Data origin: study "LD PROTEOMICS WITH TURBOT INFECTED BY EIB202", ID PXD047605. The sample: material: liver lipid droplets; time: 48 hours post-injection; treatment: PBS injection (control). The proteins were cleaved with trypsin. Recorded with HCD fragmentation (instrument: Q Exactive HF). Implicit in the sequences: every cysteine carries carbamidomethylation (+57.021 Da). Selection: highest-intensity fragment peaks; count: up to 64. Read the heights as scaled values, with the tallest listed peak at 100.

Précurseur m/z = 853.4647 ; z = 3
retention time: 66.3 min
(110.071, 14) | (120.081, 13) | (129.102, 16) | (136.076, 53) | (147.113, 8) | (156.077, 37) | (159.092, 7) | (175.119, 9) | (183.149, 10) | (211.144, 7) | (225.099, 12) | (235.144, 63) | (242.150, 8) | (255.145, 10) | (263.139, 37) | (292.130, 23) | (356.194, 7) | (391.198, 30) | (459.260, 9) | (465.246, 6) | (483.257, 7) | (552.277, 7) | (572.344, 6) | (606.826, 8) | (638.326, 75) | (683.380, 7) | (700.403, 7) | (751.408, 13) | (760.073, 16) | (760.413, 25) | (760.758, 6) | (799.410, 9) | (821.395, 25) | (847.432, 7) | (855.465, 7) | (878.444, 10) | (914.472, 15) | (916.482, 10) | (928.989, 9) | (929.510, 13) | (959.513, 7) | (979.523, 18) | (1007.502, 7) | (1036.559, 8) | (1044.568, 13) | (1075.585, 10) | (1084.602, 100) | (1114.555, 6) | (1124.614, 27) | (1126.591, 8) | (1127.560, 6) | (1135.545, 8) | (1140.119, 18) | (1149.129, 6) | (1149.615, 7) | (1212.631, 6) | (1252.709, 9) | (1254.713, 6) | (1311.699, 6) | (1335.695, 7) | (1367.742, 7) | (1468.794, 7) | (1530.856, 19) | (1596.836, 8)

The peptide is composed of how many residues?
22 residues long.

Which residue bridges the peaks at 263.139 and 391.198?
Peak-to-peak difference 128.059; matches glutamine (Q), residue mass 128.059.

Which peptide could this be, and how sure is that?
VYQPLTFIQTDKPIYLPGQTVH
Certainty: confident, 99%

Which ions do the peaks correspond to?
y_1: 156.077
y_2: 255.145
y_3: 356.194
y_6: 638.326
y_7: 751.408
y_8: 914.472
y_10: 1124.614
y_11: 1252.709
y_12: 1367.742
y_13: 1468.794
y_14: 1596.836
y_15 2+: 855.465
y_16 2+: 928.989
y_17 2+: 979.523
y_19 2+: 1084.602
b_2: 263.139
b_3: 391.198
y_19-H2O 2+: 1075.585
y_20-NH3 2+: 1140.119
a_2: 235.144
internal PL-CO: 183.149
internal PL: 211.144
internal IQ: 242.150
internal YQ: 292.130
internal PLTF: 459.260
internal PGQTV: 483.257
internal PLTFI: 572.344
internal PLTFIQ: 700.403
imm(H): 110.071
imm(F): 120.081
imm(Y): 136.076

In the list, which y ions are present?
y1, y2, y3, y6, y7, y8, y10, y11, y12, y13, y14, y15, y16, y17 and y19.

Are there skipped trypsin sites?
Zero.

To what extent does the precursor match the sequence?
The computed m/z is 853.4600; the error is therefore +5.6 ppm.

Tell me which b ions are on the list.
b2 and b3.